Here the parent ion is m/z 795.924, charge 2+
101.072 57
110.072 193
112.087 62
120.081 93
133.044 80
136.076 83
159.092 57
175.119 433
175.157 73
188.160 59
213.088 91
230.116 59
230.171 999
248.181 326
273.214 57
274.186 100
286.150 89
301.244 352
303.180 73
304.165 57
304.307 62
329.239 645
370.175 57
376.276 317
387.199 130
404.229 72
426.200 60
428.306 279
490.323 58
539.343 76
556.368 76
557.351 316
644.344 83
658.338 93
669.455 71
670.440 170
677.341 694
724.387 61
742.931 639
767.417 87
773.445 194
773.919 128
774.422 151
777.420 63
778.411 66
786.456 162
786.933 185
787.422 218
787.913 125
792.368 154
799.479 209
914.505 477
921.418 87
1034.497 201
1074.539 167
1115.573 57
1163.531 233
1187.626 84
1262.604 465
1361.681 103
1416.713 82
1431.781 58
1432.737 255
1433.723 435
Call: (+229.16)-VVELEDC(+57.02)ITQR
Conf.: 0.99
Modifications: a TMT 6/10/11-plex tag on the N-terminus and carbamidomethylation on C7; Monoisotopic mass: 1589.8286 Da; Intensity explained: 59%; Bonds covered: 10 of 10; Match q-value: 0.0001; Protein match: Golgin subfamily A member 4 (Golga4, Q5U4E6); Residues whose order the peaks leave open: none
Interpreted peaks: 175.119 [y1], 303.180 [y2], 404.229 [y3], 677.341 [y5], 792.368 [y6], 921.418 [y7], 1034.497 [y8], 1163.531 [y9], 1262.604 [y10], 329.239 [b1], 428.306 [b2], 557.351 [b3], 670.440 [b4], 799.479 [b5], 914.505 [b6], 1074.539 [b7], 1187.626 [b8], 1416.713 [b10], 286.150 [y2-17], 387.199 [y3-17], 539.343 [b3-18], 301.244 [a1], 787.422 [p-17^2+], 230.116 [int(TQ)], 101.072 [imm Q], 112.087 [imm R-17], 133.044 [imm C(cam)], 230.171 [tag ion]

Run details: Source species: Rattus norvegicus. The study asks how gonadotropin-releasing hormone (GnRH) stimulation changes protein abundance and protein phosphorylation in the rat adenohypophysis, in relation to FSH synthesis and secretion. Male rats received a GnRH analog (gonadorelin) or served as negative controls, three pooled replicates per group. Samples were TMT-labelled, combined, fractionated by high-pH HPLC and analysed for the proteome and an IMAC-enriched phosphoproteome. Sample conditions: material: adenohypophysis; multiplexed conditions: negative control and GnRH (gonadorelin) treated. The proteins underwent trypsin digestion. Run on Q Exactive HF, fragmented with HCD.